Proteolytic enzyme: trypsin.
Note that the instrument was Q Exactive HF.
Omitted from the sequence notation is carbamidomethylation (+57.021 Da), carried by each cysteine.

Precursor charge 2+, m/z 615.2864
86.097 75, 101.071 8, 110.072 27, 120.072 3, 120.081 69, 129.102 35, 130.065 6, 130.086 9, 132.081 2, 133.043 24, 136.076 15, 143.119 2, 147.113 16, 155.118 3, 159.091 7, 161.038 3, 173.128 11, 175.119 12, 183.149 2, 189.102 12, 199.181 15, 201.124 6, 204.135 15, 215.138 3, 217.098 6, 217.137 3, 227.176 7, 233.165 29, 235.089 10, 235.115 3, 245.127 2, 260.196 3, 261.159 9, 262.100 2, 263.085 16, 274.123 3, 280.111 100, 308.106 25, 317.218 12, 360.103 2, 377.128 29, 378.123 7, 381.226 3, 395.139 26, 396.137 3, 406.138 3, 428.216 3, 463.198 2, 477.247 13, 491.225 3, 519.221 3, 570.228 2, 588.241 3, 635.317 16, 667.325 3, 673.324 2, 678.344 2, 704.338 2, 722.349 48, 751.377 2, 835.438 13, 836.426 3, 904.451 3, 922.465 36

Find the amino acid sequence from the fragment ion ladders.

At charge 2+, a precursor m/z of 615.2864 gives a neutral mass of 1228.558 Da.

From the C-terminus, the y series, with water plus one proton (19.018) as its origin:
y1 147.113: +128.095 = K
y2 204.135: +57.022 = G
y3 317.218: +113.083 = L/I
y4 477.247: +160.029 = C(+57.02)
y6 635.317: +158.070 = a gap, perhaps A + S, or G + T
y7 722.349: +87.032 = S
y8 835.438: +113.089 = L/I
y9 922.465: +87.027 = S
What remains between the final y ion and the whole peptide (MH+)? 307.10 = a gap, perhaps C(+57.02) + F

b series, reading in from the N-terminus, initial value a proton (1.007):
b2 308.106: +307.099 = a gap, perhaps C(+57.02) + F
b3 395.139: +87.033 = S

Sequence with mass gaps: [307.099]SLS[158.070]CLGK. L stands for leucine or isoleucine, which have the same mass.

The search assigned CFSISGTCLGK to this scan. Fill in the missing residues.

307.099 Da is C(cam)F, whose residues add up to 307.099.
158.070 Da is GT, whose residues add up to 158.069.
Calculated mass 1228.558 Da; observed 1228.558 Da.

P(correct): 99%
Fragment assignments:
* 280.111 = a2
* 86.097 = imm(L/I)
* 120.081 = imm(F)
* 722.349 = y7
* 922.465 = y9
* 129.102 = y1-H2O
* 377.128 = b3-H2O
* 395.139 = b3
* 308.106 = b2
* 133.043 = a1
* 147.113 = y1
* 635.317 = y6
* 204.135 = y2
* 835.438 = y8
* 477.247 = y4
* 317.218 = y3
* 173.128 = int SI-CO
* 130.086 = y1-NH3
* 201.124 = int SI
* 406.138 = int SGTC
* 274.123 = int CL
* 904.451 = y9-H2O
* 704.338 = y7-H2O